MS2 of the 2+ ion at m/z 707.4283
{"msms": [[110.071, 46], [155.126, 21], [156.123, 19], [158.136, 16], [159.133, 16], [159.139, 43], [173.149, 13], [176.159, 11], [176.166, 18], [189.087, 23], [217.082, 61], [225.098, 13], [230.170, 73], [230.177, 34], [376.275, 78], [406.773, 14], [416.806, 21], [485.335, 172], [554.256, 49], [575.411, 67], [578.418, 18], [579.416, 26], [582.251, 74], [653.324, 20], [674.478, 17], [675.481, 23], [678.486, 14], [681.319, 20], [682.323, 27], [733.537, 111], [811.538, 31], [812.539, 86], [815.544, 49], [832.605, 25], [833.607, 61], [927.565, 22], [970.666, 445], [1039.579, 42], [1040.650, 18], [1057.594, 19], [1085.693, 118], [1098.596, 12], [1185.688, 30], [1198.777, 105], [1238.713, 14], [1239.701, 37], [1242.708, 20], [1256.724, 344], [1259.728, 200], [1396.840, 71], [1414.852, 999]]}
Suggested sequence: SEIDHVK(tmt)K(tmt)
Estimated confidence: high
Runners-up: none
Modified residues: a TMT 6/10/11-plex tag on K7 and a TMT 6/10/11-plex tag on K8 | Molecular formula: C57[13C]8H110N14[15N]2O18 | Theoretical neutral mass: 1412.8393 Da | Precursor mass error: +1.9 ppm | Intensity explained: 19% | Backbone bonds with an ion: 5 of 7 | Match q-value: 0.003 | Precursor neutral mass: 1412.842 Da | Stretches of unproven order: S1-E2, I3-D4
Annotation: {"imm H": 110.071, "a2": 189.087, "b2": 217.082, "whole tag": 230.170, "y1": 376.275, "y4(2+)": 485.335, "a5": 554.256, "b5": 582.251, "a6": 653.324, "b6": 681.319, "y2": 733.537, "y3": 832.605}

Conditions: Taxon: Homo sapiens. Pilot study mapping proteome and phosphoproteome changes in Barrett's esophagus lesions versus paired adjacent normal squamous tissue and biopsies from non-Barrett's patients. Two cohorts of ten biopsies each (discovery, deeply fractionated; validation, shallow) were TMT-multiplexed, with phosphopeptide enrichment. Proteins were cut into peptides with trypsin. Acquisition was done on Q Exactive HF-X. Peaks come from MaxQuant's processed lists, in which most multiply charged fragments are given as 1+.